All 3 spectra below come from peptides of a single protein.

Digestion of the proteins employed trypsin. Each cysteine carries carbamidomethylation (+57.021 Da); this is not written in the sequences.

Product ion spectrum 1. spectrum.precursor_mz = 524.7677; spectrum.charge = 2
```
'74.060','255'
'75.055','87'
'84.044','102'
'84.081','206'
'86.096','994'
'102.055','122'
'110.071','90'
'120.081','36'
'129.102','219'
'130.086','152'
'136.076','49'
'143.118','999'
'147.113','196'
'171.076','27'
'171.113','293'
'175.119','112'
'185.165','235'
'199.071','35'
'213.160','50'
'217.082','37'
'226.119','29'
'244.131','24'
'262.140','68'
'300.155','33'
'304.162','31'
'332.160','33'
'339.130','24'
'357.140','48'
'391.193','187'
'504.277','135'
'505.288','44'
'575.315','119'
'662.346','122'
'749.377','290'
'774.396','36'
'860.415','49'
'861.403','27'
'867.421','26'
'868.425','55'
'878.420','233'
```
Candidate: GIESSALSER (99%)
Assignments: 143.118 (a2), 86.096 (immonium L/I), 171.113 (b2), 749.377 (y7), 878.420 (y8), 391.193 (y3), 504.277 (y4), 662.346 (y6), 102.055 (immonium E), 575.315 (y5), 175.119 (y1), 84.044 (immonium E-H2O), 860.415 (y8-H2O), 217.082 (int ES), 199.071 (int ES-H2O), 300.155 (b3), 304.162 (y2)

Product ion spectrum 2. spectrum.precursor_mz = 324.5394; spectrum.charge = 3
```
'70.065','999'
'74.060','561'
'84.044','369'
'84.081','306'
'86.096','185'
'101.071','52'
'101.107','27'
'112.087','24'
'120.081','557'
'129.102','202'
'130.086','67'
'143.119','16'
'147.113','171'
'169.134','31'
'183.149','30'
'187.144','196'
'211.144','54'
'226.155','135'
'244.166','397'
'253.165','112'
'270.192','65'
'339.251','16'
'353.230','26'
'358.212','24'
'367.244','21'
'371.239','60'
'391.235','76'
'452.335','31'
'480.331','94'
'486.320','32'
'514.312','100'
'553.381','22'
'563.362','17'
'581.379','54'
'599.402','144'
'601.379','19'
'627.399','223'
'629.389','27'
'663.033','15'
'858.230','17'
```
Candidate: TLRPLFPK (95%)
Assignments: 70.065 (immonium P), 74.060 (y1++), 120.081 (immonium F), 244.166 (y2), 84.081 (immonium K-NH3), 129.102 (y1-H2O), 187.144 (a2), 86.096 (immonium L/I), 147.113 (y1), 226.155 (y2-H2O), 514.312 (int RPLF), 480.331 (int LRPL), 391.235 (y3), 130.086 (y1-NH3), 270.192 (int LR), 371.239 (b3), 211.144 (int PL), 581.379 (b5), 183.149 (int PL-CO), 101.107 (immonium K), 353.230 (b3-H2O), 358.212 (int PLF), 112.087 (immonium R-NH3), 553.381 (a5), 367.244 (int LRP), 563.362 (b5-H2O)

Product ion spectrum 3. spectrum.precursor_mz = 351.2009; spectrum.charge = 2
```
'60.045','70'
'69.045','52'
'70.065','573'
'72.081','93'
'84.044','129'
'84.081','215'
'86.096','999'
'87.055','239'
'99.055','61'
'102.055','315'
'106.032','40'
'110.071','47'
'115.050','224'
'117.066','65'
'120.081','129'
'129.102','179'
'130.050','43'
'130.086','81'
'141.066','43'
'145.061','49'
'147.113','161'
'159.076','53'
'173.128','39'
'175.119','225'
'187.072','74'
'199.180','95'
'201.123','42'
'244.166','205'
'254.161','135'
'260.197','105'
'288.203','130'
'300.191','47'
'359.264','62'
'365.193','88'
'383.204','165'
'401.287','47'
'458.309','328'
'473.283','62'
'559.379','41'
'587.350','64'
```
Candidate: GGEGLLR (99%)
Assignments: 86.096 (immonium L/I), 458.309 (y4), 102.055 (immonium E), 87.055 (a2), 175.119 (y1), 115.050 (b2), 288.203 (y2), 84.044 (immonium E-H2O), 587.350 (y5), 401.287 (y3)

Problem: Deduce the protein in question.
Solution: Polyribonucleotide nucleotidyltransferase (pnp, O25812, Helicobacter pylori).

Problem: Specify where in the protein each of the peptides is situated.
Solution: TLRPLFPK (94-101), GIESSALSER (260-269), GGEGLLR (648-654).

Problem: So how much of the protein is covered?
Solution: Of 688 residues, they cover 25 (4%).